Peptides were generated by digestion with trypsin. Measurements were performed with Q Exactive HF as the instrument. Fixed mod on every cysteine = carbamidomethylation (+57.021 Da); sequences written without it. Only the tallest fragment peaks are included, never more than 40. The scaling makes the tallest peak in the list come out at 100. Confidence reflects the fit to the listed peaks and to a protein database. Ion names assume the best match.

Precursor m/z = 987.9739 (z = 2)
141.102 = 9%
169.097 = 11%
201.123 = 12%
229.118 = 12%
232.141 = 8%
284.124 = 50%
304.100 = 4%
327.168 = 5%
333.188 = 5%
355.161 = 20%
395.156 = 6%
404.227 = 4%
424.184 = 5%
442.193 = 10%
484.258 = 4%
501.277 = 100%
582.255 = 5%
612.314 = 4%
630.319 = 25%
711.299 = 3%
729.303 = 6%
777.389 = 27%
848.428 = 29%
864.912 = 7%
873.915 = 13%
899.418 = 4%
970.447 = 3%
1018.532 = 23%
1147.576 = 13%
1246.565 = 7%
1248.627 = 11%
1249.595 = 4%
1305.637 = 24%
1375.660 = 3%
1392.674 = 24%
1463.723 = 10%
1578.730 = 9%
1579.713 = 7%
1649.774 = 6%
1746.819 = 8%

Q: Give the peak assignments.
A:
232.141,y2
333.188,y3
404.227,y4
501.277,y5
630.319,y6
777.389,y7
848.428,y8
1018.532,y9
1147.576,y10
1248.627,y11
1305.637,y12
1392.674,y13
1463.723,y14
1578.730,y15
1649.774,y16
1746.819,y17
873.915,y17++
229.118,b2
484.258,y5-NH3
612.314,y6-H2O
1375.660,y13-NH3
864.912,y17-H2O++
201.123,a2
141.102,int PA-CO
169.097,int PA
284.124,int PAD
327.168,int PATG
355.161,int PADA
442.193,int PADAS

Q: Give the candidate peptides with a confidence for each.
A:
1. VEPADASGTEK[Acetyl]AFEPATGR (confidence 0.99)

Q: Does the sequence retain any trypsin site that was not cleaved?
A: The peptide contains none.

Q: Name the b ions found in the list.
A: b2.